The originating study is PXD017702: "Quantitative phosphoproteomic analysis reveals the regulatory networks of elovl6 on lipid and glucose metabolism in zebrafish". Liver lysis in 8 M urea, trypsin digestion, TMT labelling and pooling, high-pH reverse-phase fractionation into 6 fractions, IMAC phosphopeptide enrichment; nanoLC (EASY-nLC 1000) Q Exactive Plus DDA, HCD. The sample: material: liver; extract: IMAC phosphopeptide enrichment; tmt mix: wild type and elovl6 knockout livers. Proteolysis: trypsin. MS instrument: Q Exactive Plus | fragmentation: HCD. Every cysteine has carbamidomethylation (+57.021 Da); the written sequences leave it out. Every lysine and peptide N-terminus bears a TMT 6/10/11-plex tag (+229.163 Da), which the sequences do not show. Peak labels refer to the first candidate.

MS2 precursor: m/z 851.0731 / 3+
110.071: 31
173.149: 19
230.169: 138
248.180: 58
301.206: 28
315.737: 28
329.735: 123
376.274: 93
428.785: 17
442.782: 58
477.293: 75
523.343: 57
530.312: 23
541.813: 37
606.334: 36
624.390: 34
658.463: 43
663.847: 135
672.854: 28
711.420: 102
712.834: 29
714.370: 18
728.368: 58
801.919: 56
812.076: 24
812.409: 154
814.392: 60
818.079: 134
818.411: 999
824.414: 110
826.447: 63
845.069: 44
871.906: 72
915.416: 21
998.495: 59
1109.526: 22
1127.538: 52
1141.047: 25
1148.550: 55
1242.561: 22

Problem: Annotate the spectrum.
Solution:
376.274	y1
523.343	y2
624.390	y3
711.420	y4
826.447	y5
998.495	y7
1127.538	y8
1242.561	y9
301.206	b1
658.463	b2
329.735	b2 2+
442.782	b4 2+
712.834	b8 2+
1109.526	y8-H2O
477.293	b5-H3PO4 2+
541.813	b6-H3PO4 2+
606.334	b7-H3PO4 2+
663.847	b8-H3PO4 2+
728.368	b9-H3PO4 2+
814.392	b11-H3PO4 2+
871.906	b12-H3PO4 2+
915.416	b13-H3PO4 2+
818.411	precursor-H3PO4 3+
845.069	precursor-H2O 3+
230.169	tag ion

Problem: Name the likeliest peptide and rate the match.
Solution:
1. AKPES(+79.97)EEDEGDDSTFK - 0.99